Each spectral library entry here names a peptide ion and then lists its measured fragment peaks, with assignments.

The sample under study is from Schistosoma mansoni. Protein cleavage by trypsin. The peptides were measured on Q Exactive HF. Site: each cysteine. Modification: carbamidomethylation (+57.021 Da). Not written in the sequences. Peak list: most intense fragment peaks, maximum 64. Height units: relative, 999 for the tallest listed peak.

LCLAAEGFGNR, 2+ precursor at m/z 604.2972
> 84.045:48 (Imm-E-H2O)
> 84.081:56
> 86.097:999 (Imm-L/I)
> 86.119:26
> 88.039:39
> 88.966:42
> 89.492:28
> 94.916:33
> 99.741:61
> 101.071:48
> 102.055:36 (Imm-E)
> 110.071:43
> 112.598:36
> 120.081:250 (Imm-F)
> 122.740:26
> 128.111:49
> 129.065:40
> 129.102:141
> 130.086:50
> 130.145:31
> 131.118:265
> 133.043:42 (Imm-C(cam))
> 136.075:191
> 141.065:34
> 147.066:45
> 147.112:81
> 152.902:30
> 158.092:88 (y1-NH3)
> 159.076:120
> 170.563:37
> 171.112:31
> 175.119:178 (y1)
> 183.112:41
> 186.087:77
> 200.174:32
> 203.013:29
> 215.139:64
> 231.156:41
> 246.127:239 (a2)
> 257.095:70
> 264.336:31
> 269.124:126
> 274.121:360 (b2)
> 296.197:53
> 303.387:140
> 313.822:42
> 322.766:30
> 387.204:59 (b3)
> 393.462:50
> 550.274:297 (y5)
> 579.350:58
> 623.348:40
> 679.312:81 (y6)
> 750.353:314 (y7)
> 817.687:55
> 821.388:666 (y8)
> 822.504:81
> 903.584:56
> 934.471:850 (y9)
> 1094.505:77 (y10)
Match confidence: 99%

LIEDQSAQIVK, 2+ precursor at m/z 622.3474
> 86.095:999 (Imm-L/I)
> 99.738:15
> 101.071:61 (Imm-Q)
> 102.055:20 (Imm-E)
> 110.071:30
> 127.086:372
> 129.102:95 (y1-H2O)
> 130.086:61 (y1-NH3)
> 136.076:43
> 147.112:113 (y1)
> 157.096:17
> 175.119:47
> 183.149:20
> 199.071:15
> 199.180:874 (a2)
> 201.123:15
> 215.138:43 (internal IE-CO)
> 227.066:21
> 227.175:155 (b2)
> 240.170:115
> 243.134:23 (internal IE)
> 244.093:28 (internal DQ)
> 246.181:71 (y2)
> 268.165:58
> 287.134:47 (internal QSA)
> 313.186:30 (internal AQI)
> 355.123:25
> 359.264:71 (y3)
> 400.219:46 (internal SAQI)
> 402.161:18 (internal DQSA)
> 402.736:28
> 415.193:16 (internal QSAQ)
> 424.145:21
> 442.156:32
> 470.295:17 (y4-NH3)
> 487.324:80 (y4)
> 490.119:16
> 495.182:53
> 513.194:65
> 530.221:56
> 531.205:26
> 558.361:99 (y5)
> 565.853:16
> 641.251:25
> 645.392:180 (y6)
> 657.366:74
> 659.263:77
> 730.375:21
> 754.343:23
> 756.425:102 (y7-NH3)
> 772.346:23
> 773.364:22
> 773.449:174 (y7)
> 817.396:120
> 831.469:42
> 888.477:312 (y8)
> 933.405:32
> 977.426:506
> 999.507:74 (y9-H2O)
> 1000.496:38 (y9-NH3)
> 1017.518:731 (y9)
> 1090.509:120
> 1130.596:34 (y10)
> 1131.621:27
Match confidence: 99%

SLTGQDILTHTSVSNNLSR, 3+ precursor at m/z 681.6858
> 147.112:35
> 159.076:20 (internal TG)
> 169.061:21
> 173.128:999 (a2)
> 175.119:61 (y1)
> 176.103:21
> 186.087:23 (internal GQ)
> 195.076:30
> 200.189:21
> 201.123:317 (b2)
> 215.138:76 (internal LT)
> 229.118:36 (internal DI)
> 239.114:93 (internal TH)
> 244.093:35 (internal QD)
> 284.161:19 (b3-H2O)
> 287.135:26 (internal TGQ)
> 301.114:98 (internal GQD)
> 302.171:42 (b3)
> 347.057:24
> 351.895:20
> 357.175:23 (internal QDI)
> 358.209:25 (y3-NH3)
> 384.151:30
> 397.353:23
> 400.196:20
> 400.247:72
> 400.278:27
> 402.162:127 (internal TGQD)
> 414.201:22
> 462.265:23
> 470.224:20 (b5-NH3)
> 487.250:39 (b5)
> 489.276:32 (y4)
> 515.245:73
> 548.780:24 (y10-H2O++)
> 557.782:21 (y10++)
> 559.285:72
> 600.682:22
> 603.320:47 (y5)
> 604.427:22
> 618.607:27
> 690.351:311 (y6)
> 719.350:22
> 730.790:24
> 759.398:68
> 789.423:102 (y7)
> 831.412:30
> 858.456:35
> 866.432:48
> 876.455:448 (y8)
> 946.484:57
> 959.490:53 (y9-H2O)
> 967.479:41
> 977.499:714 (y9)
> 1060.530:38
> 1096.549:79 (y10-H2O)
> 1114.557:673 (y10)
> 1197.601:34 (y11-H2O)
> 1198.583:57 (y11-NH3)
> 1215.605:723 (y11)
> 1328.687:374 (y12)
> 1556.804:39 (y14)
> 1600.852:88
> 1601.115:134
Match confidence: 99%